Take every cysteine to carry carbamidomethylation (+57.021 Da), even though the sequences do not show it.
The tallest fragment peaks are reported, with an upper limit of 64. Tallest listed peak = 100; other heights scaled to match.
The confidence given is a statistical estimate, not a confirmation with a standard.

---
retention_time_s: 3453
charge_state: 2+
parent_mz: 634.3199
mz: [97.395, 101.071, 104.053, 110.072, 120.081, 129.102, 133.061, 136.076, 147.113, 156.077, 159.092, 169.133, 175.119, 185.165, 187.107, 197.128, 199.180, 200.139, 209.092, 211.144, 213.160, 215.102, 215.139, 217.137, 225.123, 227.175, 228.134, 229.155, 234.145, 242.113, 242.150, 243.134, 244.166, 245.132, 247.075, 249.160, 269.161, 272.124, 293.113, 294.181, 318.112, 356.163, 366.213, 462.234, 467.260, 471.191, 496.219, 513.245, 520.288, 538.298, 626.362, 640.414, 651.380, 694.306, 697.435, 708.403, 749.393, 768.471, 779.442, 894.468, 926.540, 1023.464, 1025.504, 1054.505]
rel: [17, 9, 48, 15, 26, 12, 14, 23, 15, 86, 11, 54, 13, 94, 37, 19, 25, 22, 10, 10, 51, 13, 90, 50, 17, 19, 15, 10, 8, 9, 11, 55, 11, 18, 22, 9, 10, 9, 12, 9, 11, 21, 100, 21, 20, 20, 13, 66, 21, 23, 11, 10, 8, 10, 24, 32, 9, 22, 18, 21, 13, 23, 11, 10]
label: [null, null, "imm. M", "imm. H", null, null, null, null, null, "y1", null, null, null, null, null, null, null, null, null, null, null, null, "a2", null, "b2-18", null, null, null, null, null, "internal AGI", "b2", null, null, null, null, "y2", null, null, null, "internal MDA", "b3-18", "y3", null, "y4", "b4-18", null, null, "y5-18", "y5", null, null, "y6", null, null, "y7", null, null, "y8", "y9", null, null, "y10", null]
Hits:
* ELMDAGIATPLH | 99%
Modified residues: none
Molecular formula: C55H90N14O18S
Mass error: -2.0 ppm
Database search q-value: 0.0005
Source protein: phosphoenolpyruvate carboxykinase (GTP) (PLOB_00004381, A0ABN8QBF0)
Protein's organism: Porites lobata
Precursor neutral mass: 1266.625 Da
Specificity: one end was not made by the enzyme

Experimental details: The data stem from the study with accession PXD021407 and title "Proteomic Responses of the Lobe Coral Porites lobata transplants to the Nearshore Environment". The sample derives from Porites lobata. Experimental condition: material: coral fragment; extract: host S9 post-mitochondrial protein fraction, tryptic digest. Digestion protease: trypsin. MS instrument: Q Exactive | fragmentation: HCD.